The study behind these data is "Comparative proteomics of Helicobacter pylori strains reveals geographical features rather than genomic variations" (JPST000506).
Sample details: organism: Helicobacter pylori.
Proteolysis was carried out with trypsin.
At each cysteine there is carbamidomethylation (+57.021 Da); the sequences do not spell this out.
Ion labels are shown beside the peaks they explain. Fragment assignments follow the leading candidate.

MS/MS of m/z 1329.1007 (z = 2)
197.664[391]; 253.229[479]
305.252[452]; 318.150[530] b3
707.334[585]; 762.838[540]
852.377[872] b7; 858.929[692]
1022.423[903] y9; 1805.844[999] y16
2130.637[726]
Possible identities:
* M(+15.99)GLCFQVLDDIIDVTQDEEESGK, 60%
* anything else, 40%